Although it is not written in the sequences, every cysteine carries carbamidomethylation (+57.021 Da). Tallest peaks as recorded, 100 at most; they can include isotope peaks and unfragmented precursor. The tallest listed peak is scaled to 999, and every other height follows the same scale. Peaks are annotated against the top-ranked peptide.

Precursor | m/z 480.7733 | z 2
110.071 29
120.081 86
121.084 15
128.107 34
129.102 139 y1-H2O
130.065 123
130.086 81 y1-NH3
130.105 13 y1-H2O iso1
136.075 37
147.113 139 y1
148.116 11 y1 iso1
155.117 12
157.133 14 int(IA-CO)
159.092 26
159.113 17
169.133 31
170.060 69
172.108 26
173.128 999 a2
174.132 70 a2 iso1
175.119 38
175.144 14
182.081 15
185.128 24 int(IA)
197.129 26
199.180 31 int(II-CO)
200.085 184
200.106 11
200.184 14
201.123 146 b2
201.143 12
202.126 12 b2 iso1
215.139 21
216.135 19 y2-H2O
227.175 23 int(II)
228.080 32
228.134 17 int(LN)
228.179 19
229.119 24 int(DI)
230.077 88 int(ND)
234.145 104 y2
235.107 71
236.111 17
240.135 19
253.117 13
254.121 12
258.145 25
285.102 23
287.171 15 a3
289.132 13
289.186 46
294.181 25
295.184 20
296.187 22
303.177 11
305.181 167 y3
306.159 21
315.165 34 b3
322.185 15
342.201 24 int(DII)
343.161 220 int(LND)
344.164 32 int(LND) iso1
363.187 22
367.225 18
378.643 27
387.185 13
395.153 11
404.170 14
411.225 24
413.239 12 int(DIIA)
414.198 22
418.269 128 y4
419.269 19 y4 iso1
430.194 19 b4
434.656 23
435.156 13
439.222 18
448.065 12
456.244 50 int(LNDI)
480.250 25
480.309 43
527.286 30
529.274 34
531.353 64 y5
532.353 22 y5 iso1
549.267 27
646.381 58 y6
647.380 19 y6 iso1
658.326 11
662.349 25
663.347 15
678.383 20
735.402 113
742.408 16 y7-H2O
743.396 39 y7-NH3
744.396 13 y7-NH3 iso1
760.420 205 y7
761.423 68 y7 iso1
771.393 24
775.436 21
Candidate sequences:
1) SLNDIIASK 0.99
Modifications: none | Molecular formula: C41H73N11O15 | Bonds covered: 7 of 8 | Measured neutral mass: 959.532 Da | Residues whose order the peaks leave open: S1-L2

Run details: Cleavage enzyme: trypsin. Fragmentation was carried out by HCD, with Q Exactive as the instrument.